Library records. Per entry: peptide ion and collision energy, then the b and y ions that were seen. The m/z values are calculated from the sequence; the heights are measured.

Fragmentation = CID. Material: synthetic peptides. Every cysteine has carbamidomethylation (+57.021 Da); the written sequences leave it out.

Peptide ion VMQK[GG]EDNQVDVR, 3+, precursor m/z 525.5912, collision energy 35
-----
175.12|0.04 (y1)
231.12|0.22 (b2)
244.65|0.01 (y4²⁺)
274.19|0.53 (y2)
301.16|0.02 (b4²⁺)
308.67|0.02 (y5²⁺)
359.17|0.14 (b3)
365.70|0.12 (y6²⁺)
389.21|0.40 (y3)
423.21|0.10 (y7²⁺)
480.22|0.11 (b7²⁺)
488.28|0.91 (y4)
544.25|0.30 (b8²⁺)
593.78|0.19 (b9²⁺)
601.31|0.12 (b4)
608.80|0.38 (y9²⁺)
616.34|0.14 (y5)
651.29|0.23 (b10²⁺)
672.83|1.00 (y10²⁺)
700.83|0.03 (b11²⁺)
730.38|0.20 (y6)
738.35|0.26 (y11²⁺)
845.41|0.08 (y7)
959.43|0.02 (b7)
974.45|0.01 (y8)
-----

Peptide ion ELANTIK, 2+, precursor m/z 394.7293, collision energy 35
-----
147.11|0.55 (y1)
260.20|0.45 (y2)
273.67|0.27 (y5²⁺)
361.24|1.00 (y3)
475.29|0.82 (y4)
529.26|0.09 (b5)
546.32|0.82 (y5)
642.35|0.09 (b6)
-----

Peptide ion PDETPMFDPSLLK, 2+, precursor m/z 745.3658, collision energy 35
-----
213.09|0.03 (b2)
260.20|0.01 (y2)
342.13|0.08 (b3)
373.28|0.01 (y3)
443.18|0.32 (b4)
460.31|0.01 (y4)
524.28|0.05 (y9²⁺)
540.23|0.03 (b5)
557.37|0.54 (y5)
574.80|0.02 (y10²⁺)
639.33|0.02 (y11²⁺)
671.27|0.06 (b6)
672.39|0.13 (y6)
696.84|0.02 (y12²⁺)
818.34|0.05 (b7)
819.46|0.09 (y7)
933.37|0.32 (b8)
950.50|0.05 (y8)
1030.42|0.01 (b9)
1047.55|1.00 (y9)
1148.60|0.11 (y10)
1230.53|0.03 (b11)
1277.64|0.06 (y11)
1343.62|0.02 (b12)
1392.67|0.02 (y12)
-----

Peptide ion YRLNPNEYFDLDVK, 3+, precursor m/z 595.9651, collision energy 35
-----
246.18|0.14 (y2)
320.17|0.01 (b2)
322.68|0.01 (b5²⁺)
361.21|0.06 (y3)
368.70|0.10 (y6²⁺)
379.70|0.16 (b6²⁺)
433.26|0.01 (b3)
444.22|0.46 (b7²⁺)
450.23|0.17 (y7²⁺)
474.29|0.07 (y4)
514.75|0.02 (y8²⁺)
525.75|0.45 (b8²⁺)
547.30|0.37 (b4)
571.77|0.02 (y9²⁺)
589.32|0.35 (y5)
620.30|0.27 (y10²⁺)
656.80|0.06 (b10²⁺)
713.34|0.08 (b11²⁺)
736.39|1.00 (y6)
758.39|0.06 (b6)
770.86|0.07 (b12²⁺)
811.91|0.05 (y13²⁺)
820.39|0.11 (b13²⁺)
887.44|0.17 (b7)
899.45|0.47 (y7)
1028.49|0.11 (y8)
1050.50|0.03 (b8)
-----

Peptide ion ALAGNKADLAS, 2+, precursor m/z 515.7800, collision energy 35
-----
177.09|0.02 (y2)
185.13|0.07 (b2)
256.17|0.05 (b3)
371.20|0.07 (b8²⁺)
405.20|0.05 (y4)
423.72|0.07 (y9²⁺)
427.23|0.14 (b5)
463.26|1.00 (b10²⁺)
476.24|0.07 (y5)
480.26|0.09 (y10²⁺)
555.32|0.05 (b6)
626.36|0.05 (b7)
741.39|0.11 (b8)
775.39|0.07 (y8)
846.43|0.23 (y9)
854.47|0.20 (b9)
925.51|0.07 (b10)
-----

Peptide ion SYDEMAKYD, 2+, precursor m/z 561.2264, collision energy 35
-----
251.10|0.02 (b2)
297.11|0.67 (y2)
413.18|0.05 (b7²⁺)
425.20|0.22 (y3)
494.71|0.49 (b8²⁺)
495.17|0.22 (b4)
496.24|0.25 (y4)
517.71|0.04 (y8²⁺)
626.21|0.17 (b5)
627.28|0.04 (y5)
697.25|0.28 (b6)
825.34|1.00 (b7)
988.41|0.33 (b8)
-----

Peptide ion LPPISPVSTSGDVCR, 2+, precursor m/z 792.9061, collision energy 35
-----
308.20|0.05 (b3)
421.28|0.05 (b4)
434.22|0.09 (y3)
508.31|0.12 (b5)
539.25|0.01 (y10²⁺)
549.24|0.01 (y4)
582.77|0.02 (y11²⁺)
606.27|0.03 (y5)
687.84|0.32 (y13²⁺)
693.30|0.04 (y6)
704.43|0.05 (b7)
736.36|1.00 (y14²⁺)
881.38|0.09 (y8)
892.51|0.02 (b9)
979.55|0.01 (b10)
980.45|0.02 (y9)
1077.50|0.57 (y10)
1151.59|0.06 (b12)
1164.53|0.28 (y11)
1277.62|0.03 (y12)
1374.67|0.43 (y13)
-----

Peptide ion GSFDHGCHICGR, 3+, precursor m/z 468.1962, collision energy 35
-----
145.06|0.02 (b2)
232.14|0.05 (y2)
253.13|0.12 (y4²⁺)
321.66|0.16 (y5²⁺)
392.17|0.70 (y3)
401.68|0.05 (y6²⁺)
407.16|0.07 (b4)
430.19|0.47 (y7²⁺)
449.67|0.91 (b8²⁺)
498.72|0.79 (y8²⁺)
505.26|0.51 (y4)
506.21|0.30 (b9²⁺)
544.22|0.09 (b5)
556.23|0.49 (y9²⁺)
586.22|0.04 (b10²⁺)
601.24|0.04 (b6)
614.73|0.02 (b11²⁺)
629.76|1.00 (y10²⁺)
642.31|0.07 (y5)
673.28|0.02 (y11²⁺)
761.27|0.04 (b7)
802.34|0.04 (y6)
859.37|0.07 (y7)
898.33|0.09 (b8)
-----

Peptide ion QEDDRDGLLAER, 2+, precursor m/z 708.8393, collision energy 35
-----
375.20|0.06 (y3)
465.26|0.75 (y8²⁺)
488.16|0.06 (b4)
522.78|1.00 (y9²⁺)
580.29|0.38 (y10²⁺)
644.26|0.12 (b5)
658.39|0.69 (y6)
759.29|0.31 (b6)
773.42|0.12 (y7)
929.52|0.06 (y8)
1242.56|0.06 (b11)
-----

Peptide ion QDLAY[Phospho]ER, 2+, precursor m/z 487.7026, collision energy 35
-----
175.12|0.05 (y1)
244.09|0.11 (b2)
304.16|0.34 (y2)
309.62|0.06 (y4²⁺)
357.18|0.14 (b3)
366.16|0.30 (y5²⁺)
428.21|0.05 (b4)
547.19|1.00 (y3)
618.23|0.82 (y4)
731.31|0.22 (y5)
800.29|0.01 (b6)
846.34|0.01 (y6)
-----

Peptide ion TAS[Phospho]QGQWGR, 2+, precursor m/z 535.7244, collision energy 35
-----
173.09|0.23 (b2)
175.12|0.06 (y1)
232.14|0.45 (y2)
340.09|0.06 (b3)
366.18|0.04 (y6²⁺)
418.22|1.00 (y3)
449.68|0.24 (y7²⁺)
468.15|0.08 (b4)
485.20|0.09 (y8²⁺)
525.17|0.05 (b5)
546.28|0.36 (y4)
603.30|0.76 (y5)
653.23|0.04 (b6)
731.36|0.29 (y6)
839.31|0.04 (b7)
896.33|0.01 (b8)
898.36|0.84 (y7)
-----

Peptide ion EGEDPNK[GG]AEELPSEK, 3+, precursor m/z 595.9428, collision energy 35
-----
230.62|0.04 (y4²⁺)
287.17|0.02 (y5²⁺)
351.69|0.04 (y6²⁺)
363.19|0.04 (y3)
416.21|0.09 (y7²⁺)
431.14|0.07 (b4)
442.69|0.06 (b7²⁺)
451.73|0.19 (y8²⁺)
460.24|1.00 (y4)
478.21|0.06 (b8²⁺)
528.19|0.02 (b5)
542.73|0.06 (b9²⁺)
572.80|0.05 (y9²⁺)
573.32|0.44 (y5)
607.25|0.03 (b10²⁺)
629.82|0.01 (y10²⁺)
642.24|0.04 (b6)
663.79|0.11 (b11²⁺)
678.34|0.39 (y11²⁺)
702.37|0.56 (y6)
735.86|0.13 (y12²⁺)
755.84|0.02 (b13²⁺)
800.38|0.03 (y13²⁺)
820.36|0.02 (b14²⁺)
828.89|0.06 (y14²⁺)
831.41|0.53 (y7)
884.37|0.04 (b7)
902.45|0.19 (y8)
955.41|0.02 (b8)
-----

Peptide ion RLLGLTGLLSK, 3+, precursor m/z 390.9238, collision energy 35
-----
309.69|1.00 (y6²⁺)
327.72|0.80 (b6²⁺)
347.23|0.60 (y3)
412.77|0.40 (b8²⁺)
440.30|0.40 (b4)
460.31|0.20 (y4)
469.31|0.40 (b9²⁺)
517.33|0.80 (y5)
553.38|0.80 (b5)
618.38|0.60 (y6)
-----